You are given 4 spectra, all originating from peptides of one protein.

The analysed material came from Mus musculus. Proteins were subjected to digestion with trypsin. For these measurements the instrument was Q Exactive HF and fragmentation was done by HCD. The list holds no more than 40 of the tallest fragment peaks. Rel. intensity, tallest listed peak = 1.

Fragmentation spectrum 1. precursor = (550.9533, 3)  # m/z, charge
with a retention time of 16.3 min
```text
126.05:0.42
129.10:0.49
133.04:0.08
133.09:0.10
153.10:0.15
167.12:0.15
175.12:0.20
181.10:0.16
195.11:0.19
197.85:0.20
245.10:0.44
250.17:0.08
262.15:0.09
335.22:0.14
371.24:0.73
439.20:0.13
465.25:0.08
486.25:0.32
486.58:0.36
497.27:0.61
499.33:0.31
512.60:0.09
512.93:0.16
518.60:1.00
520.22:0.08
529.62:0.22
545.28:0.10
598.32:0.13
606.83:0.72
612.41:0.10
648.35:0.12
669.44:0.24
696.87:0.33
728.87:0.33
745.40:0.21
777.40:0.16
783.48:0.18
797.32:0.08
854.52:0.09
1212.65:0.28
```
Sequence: PPPM(+15.99)PTC(+57.02)ANGLKPVR
Conf.: 98%
Annotated peaks: 133.04 imm C(cam) | 167.12 a2 | 175.12 y1 | 195.11 b2 | 245.10 internal-PM(+15.99) | 250.17 y4++ | 335.22 y6++ | 371.24 y3 | 439.20 b4 | 486.25 y13+++ | 486.58 y13+++ M+1 | 499.33 y4 | 518.60 y14+++ | 529.62 parent-CH4SO+++ | 545.28 parent-NH3+++ | 598.32 y11-NH3++ | 606.83 y11++ | 612.41 y5 | 669.44 y6 | 696.87 y13-CH4SO++ | 728.87 y13++ | 745.40 y14-CH4SO++ | 777.40 y14++ | 783.48 y7 | 797.32 b7 | 854.52 y8 | 1212.65 y11

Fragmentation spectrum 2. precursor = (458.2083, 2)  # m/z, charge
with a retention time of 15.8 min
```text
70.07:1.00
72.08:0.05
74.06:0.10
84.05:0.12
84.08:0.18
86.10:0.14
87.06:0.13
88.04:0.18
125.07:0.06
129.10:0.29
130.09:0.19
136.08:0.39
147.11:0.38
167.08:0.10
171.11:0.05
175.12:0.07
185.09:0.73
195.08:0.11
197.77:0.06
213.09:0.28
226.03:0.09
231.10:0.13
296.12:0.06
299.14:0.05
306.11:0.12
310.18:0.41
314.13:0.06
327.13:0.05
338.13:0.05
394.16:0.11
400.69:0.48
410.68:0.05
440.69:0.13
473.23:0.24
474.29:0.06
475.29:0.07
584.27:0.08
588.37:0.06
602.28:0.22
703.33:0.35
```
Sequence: DPTEYYK
Conf.: 99%
Annotated peaks: 70.07 imm P | 74.06 imm T | 84.05 imm E-H2O | 84.08 imm K-NH3 | 88.04 a1 | 129.10 y1-H2O | 130.09 y1-NH3 | 136.08 imm Y | 147.11 y1 | 185.09 a2 | 195.08 b2-H2O | 213.09 b2 | 231.10 internal-TE | 296.12 b3-H2O | 299.14 internal-YY-CO | 310.18 y2 | 314.13 b3 | 327.13 internal-YY | 394.16 internal-TEY | 400.69 y6++ | 473.23 y3 | 584.27 y4-H2O | 602.28 y4 | 703.33 y5

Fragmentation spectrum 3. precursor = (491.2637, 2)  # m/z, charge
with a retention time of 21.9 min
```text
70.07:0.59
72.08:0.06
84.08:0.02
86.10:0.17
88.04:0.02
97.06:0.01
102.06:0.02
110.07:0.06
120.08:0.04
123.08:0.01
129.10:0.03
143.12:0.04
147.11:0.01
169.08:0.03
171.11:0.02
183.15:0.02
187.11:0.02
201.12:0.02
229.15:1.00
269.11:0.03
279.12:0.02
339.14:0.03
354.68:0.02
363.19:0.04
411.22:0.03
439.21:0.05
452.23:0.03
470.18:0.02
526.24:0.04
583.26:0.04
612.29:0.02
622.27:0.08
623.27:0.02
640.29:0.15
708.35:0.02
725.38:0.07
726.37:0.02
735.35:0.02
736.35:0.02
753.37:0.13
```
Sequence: AVMHSNIPL
Conf.: 98%
Annotated peaks: 70.07 imm P | 72.08 imm V | 86.10 imm L/I | 110.07 imm H | 143.12 a2 | 171.11 b2 | 229.15 y2 | 269.11 internal-MH | 339.14 internal-HSN | 411.22 a4 | 439.21 b4 | 452.23 internal-HSNI | 526.24 b5 | 612.29 a6 | 622.27 b6-H2O | 640.29 b6 | 725.38 a7 | 736.35 b7-NH3 | 753.37 b7

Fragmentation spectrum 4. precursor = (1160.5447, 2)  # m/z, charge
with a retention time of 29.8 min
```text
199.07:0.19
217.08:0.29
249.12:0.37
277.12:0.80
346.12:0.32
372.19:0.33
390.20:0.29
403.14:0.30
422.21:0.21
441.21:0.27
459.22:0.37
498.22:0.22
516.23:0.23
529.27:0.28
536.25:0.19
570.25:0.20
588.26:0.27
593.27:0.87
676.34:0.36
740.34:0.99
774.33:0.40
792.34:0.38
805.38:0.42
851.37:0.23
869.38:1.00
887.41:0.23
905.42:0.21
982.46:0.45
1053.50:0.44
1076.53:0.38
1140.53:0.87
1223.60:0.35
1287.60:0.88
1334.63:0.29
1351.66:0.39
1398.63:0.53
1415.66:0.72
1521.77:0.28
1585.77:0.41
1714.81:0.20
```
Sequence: EFLSEEGIQFSAIEFGNM(+15.99)QK
Conf.: 99%
Annotated peaks: 199.07 internal-SE-H2O | 217.08 internal-SE | 249.12 a2 | 277.12 b2 | 346.12 internal-SEE | 372.19 b3-H2O | 390.20 b3 | 403.14 internal-SEEG | 422.21 y3 | 459.22 b4-H2O | 529.27 y5-CH4SO | 536.25 y4 | 588.26 b5-H2O | 593.27 y5 | 676.34 y6-CH4SO | 740.34 y6 | 774.33 b7-H2O | 792.34 b7 | 805.38 y7-CH4SO | 851.37 y7-H2O | 869.38 y7 | 887.41 b8-H2O | 905.42 b8 | 982.46 y8 | 1053.50 y9 | 1076.53 y10-CH4SO | 1140.53 y10 | 1223.60 y11-CH4SO | 1287.60 y11 | 1351.66 y12-CH4SO | 1398.63 y12-NH3 | 1415.66 y12 | 1521.77 y14-CH4SO | 1585.77 y14 | 1714.81 y15

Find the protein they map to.
Mucin-2 (Muc2, Q80Z19).